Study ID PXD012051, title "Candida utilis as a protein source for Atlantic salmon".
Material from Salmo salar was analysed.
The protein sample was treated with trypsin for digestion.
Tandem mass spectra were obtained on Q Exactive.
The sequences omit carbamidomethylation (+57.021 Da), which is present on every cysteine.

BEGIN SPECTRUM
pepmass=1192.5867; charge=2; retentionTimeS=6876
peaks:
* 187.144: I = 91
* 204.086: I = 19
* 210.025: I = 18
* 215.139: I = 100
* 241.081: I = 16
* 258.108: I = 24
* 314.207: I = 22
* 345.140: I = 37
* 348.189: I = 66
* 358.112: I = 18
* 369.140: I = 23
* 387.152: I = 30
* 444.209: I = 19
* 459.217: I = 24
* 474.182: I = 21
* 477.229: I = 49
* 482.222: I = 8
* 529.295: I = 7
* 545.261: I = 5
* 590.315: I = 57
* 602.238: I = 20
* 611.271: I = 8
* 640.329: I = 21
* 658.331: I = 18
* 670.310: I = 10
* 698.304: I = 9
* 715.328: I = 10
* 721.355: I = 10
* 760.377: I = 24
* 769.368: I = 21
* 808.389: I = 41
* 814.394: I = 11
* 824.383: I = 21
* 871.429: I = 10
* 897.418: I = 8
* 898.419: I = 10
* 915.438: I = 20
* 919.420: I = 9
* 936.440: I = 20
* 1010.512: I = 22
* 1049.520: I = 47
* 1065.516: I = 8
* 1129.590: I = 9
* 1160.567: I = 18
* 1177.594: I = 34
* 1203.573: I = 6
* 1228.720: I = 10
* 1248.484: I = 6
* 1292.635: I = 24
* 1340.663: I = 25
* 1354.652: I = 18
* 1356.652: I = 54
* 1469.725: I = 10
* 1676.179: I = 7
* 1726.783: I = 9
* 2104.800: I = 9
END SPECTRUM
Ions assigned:
y3 +SNK 348.189
y4 +E 477.229
y5 +L 590.315
y7 +SM(ox) 824.383
y9 +LQ 1065.516
y11 +YQ 1356.652
y12 +I 1469.725
b2 +TI 215.139
b3 +V 314.207
b5 +SQ 529.295
b6 +E 658.331
b8 +EQ 915.438
y4-H2O 459.217
y7-CH4SO 760.377
y10-CH4SO 1129.590
y11-NH3^2 670.310
y15-H2O^2 919.420
b6-H2O 640.329
b7-H2O 769.368
b8-H2O 897.418
b8-NH3 898.419
b9-H2O 1010.512
a2 187.144
int(QE) 258.108
int(SQE) 345.140
int(QEE-H2O) 369.140
int(QEE) 387.152
int(VSQE) 444.209
int(SQEE) 474.182
Interpretation: TIVSQEEQIYQLQSM(ox)LESNK - very high
Mods: oxidation on M15
Elemental formula: C101H166N26O38S
Monoisotopic mass: 2383.1577 Da
Precursor error: +0.5 ppm
Cleavages seen: 11 of 19
From protein: Fibrinogen gamma chain (fgg, A0A1S3RF10)
Location: 118-137
Organism: Salmo salar
Precursor neutral mass: 2383.159 Da
Order not shown by the fragments: T1-I2, S4-Q5, E7-Q8, Y10-Q11, L12-Q13, S14-M15, S18-K20